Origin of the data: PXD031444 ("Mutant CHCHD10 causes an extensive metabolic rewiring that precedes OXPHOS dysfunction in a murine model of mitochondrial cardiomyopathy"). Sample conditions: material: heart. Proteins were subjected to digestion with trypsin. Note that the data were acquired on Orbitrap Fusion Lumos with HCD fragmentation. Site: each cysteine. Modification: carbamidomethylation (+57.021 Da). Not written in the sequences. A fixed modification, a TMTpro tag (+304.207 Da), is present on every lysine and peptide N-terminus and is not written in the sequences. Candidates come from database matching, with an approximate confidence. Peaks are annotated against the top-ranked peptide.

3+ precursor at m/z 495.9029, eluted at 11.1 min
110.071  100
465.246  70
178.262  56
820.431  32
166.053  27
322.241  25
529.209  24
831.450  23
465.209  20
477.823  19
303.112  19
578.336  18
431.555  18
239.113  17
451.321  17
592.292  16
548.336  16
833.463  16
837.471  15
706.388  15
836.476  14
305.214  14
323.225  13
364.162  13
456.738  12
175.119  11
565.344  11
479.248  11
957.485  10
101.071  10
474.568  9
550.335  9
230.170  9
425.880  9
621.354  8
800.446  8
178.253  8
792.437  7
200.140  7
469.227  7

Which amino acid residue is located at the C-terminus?
It is methionine (M).

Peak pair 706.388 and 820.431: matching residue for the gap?
A gap of 114.043 fits asparagine (N), residue mass 114.043.

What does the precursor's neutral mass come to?
Mass (neutral) 1484.687 Da, computed as (m/z − 1.00728) × 3.

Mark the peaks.
166.053 [y(1) +M[Oxidation]]; 303.112 [y(2) +H]; 529.209 [y(4) +PE]; 465.246 [b(1) +C]; 578.336 [b(2) +L]; 706.388 [b(3) +Q]; 820.431 [b(4) +N]; 957.485 [b(5) +H]; 479.248 [b(5)²⁺]; 592.292 [b(7)²⁺ +PE]; 239.113 [y(2)-CH4SO]; 465.209 [y(4)-CH4SO]; 550.335 [a(2)]; 792.437 [a(4)]; 474.568 [parent-CH4SO³⁺]; 364.162 [int. HPE]; 101.071 [imm Q]; 110.071 [imm H]; 305.214 [whole tag]

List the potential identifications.
CLQNHPEHM[Oxidation]
Assignment confidence: 0.99
Alternative assignments: none found

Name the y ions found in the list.
y1, y2 and y4.